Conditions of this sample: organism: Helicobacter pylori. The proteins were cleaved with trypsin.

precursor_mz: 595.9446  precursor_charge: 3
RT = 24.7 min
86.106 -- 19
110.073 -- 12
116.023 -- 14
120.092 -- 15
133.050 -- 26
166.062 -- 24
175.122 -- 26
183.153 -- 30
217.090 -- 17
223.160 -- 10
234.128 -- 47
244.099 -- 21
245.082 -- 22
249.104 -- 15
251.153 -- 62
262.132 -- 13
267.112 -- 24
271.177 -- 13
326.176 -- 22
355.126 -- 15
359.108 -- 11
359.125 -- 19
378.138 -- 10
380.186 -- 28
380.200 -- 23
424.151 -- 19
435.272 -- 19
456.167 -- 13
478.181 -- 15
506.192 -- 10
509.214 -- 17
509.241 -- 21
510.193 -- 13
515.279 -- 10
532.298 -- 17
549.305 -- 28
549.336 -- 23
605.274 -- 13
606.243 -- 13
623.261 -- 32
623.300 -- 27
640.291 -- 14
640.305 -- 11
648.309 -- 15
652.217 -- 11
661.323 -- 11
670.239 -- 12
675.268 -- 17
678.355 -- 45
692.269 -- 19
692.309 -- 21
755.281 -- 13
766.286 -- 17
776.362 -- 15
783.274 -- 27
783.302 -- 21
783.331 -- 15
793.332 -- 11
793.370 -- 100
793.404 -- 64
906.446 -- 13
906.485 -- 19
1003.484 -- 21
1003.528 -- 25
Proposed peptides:
1. LHEENC[Carbamidomethyl]PIDENFIR (near certain, 99%)
Formula: C76H116N22O26S | Error: -1.8 ppm | Cleavages seen: 11 of 13 | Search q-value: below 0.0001 | Precursor neutral mass: 1784.812 Da | Residues the ladder does not order: L1-H2, F12-I13
Marked peaks: 110.073 (imm(H)), 175.122 (y1), 223.160 (a2), 251.153 (b2), 267.112 (internal-HE), 271.177 (y2-NH3), 326.176 (internal-PID), 359.125 (internal-DEN), 380.186 (b3), 435.272 (y3), 506.192 (internal-DENF), 509.241 (b4), 510.193 (internal-HEEN), 532.298 (y4-NH3), 549.305 (y4), 605.274 (b5-H2O), 606.243 (b5-NH3), 623.261 (b5), 661.323 (y5-NH3), 678.355 (y5), 766.286 (b6-NH3), 776.362 (y6-NH3), 783.302 (b6), 793.370 (y6), 906.485 (y7), 1003.528 (y8)